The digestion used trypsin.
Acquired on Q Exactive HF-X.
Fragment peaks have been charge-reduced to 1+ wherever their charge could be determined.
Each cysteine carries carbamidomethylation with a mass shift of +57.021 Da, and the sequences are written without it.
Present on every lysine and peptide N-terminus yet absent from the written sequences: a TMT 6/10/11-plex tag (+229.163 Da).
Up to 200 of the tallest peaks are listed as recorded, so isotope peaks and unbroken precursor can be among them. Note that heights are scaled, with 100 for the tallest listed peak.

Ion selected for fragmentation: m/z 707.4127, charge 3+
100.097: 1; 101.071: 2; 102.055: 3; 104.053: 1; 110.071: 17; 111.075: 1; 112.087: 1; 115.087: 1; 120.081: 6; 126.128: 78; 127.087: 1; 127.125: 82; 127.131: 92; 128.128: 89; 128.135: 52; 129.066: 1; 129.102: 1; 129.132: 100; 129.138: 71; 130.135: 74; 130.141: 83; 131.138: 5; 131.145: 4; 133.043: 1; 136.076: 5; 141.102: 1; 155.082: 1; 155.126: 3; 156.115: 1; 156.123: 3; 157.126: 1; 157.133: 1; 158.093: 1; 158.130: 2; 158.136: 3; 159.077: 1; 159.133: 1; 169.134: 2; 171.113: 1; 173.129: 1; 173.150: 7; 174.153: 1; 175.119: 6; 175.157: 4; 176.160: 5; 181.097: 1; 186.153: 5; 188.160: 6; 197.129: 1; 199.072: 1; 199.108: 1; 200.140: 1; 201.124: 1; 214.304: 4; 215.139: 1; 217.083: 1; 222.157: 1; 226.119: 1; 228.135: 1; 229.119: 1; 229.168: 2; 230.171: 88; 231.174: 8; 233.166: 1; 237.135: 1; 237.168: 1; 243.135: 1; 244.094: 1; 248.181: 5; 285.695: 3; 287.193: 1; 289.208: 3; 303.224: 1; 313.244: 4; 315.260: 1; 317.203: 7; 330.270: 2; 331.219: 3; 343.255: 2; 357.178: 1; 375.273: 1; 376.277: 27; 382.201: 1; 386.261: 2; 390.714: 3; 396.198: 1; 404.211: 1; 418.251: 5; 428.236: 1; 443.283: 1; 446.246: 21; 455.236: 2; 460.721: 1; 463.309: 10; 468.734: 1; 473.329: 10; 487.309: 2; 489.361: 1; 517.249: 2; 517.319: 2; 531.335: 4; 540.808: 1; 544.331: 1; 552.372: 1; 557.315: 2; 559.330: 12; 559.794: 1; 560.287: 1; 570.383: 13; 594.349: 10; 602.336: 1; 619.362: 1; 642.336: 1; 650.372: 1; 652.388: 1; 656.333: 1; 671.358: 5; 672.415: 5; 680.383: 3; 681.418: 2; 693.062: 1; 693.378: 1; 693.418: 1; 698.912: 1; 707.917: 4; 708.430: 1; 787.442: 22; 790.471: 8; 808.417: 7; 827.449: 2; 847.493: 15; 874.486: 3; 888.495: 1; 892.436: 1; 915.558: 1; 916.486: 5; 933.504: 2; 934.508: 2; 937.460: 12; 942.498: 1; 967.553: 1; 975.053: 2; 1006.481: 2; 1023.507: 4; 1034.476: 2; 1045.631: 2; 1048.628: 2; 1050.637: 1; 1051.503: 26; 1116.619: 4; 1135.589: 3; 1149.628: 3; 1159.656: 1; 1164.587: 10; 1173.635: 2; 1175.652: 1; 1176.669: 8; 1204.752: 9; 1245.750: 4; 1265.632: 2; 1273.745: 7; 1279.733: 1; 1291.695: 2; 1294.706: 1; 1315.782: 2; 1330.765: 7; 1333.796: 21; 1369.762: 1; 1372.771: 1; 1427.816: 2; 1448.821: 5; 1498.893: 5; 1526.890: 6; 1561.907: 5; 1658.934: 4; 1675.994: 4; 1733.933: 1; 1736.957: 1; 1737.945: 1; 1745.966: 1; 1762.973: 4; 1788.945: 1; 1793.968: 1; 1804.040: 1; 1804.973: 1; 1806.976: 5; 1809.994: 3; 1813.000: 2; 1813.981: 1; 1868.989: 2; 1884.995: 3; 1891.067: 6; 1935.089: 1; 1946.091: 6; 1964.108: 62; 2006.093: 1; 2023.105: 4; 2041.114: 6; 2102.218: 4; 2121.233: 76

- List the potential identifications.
  SEIIDEKGPVMSK (secure, 99%)

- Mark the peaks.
  reporter ion at 129.132, reporter ion at 127.131, reporter ion at 128.128, tag ion at 230.171, reporter ion at 130.141, reporter ion at 127.125, reporter ion at 126.128, reporter ion at 130.135, reporter ion at 129.138, reporter ion at 128.135, y1 at 376.277, b5 at 787.442, y8 at 1333.796, b2 at 446.246, y6 at 847.493, b3 at 559.330, y3 at 594.349, y2 at 463.309, y7 at 1204.752, y5 at 790.471, tag ion isotope at 231.174, b1 at 317.203, b7 at 1273.745, b8 at 1330.765, b10 at 1526.890, b4 at 672.415, reporter ion at 131.138, a10 at 1498.893, b6 at 916.486, a2 at 418.251, y9 at 1448.821, y10 at 1561.907, a7 at 1245.750, reporter ion at 131.145, a3 at 531.335, a1 at 289.208, immonium E at 102.055, y8-H2O at 1315.782, b9 at 1427.816, y12 at 1804.040, internal EKG at 544.331, y4 at 693.418, a6 at 888.495, b2-H2O at 428.236, internal DEK at 602.336, immonium M at 104.053

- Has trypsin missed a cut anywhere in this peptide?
  Cleavage was missed after K7, for a total of 1.

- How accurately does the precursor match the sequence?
  m/z (calc) = 707.4129; error = -0.2 ppm.

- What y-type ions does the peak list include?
  y1, y2, y3, y4, y5, y6, y7, y8, y9, y10 and y12.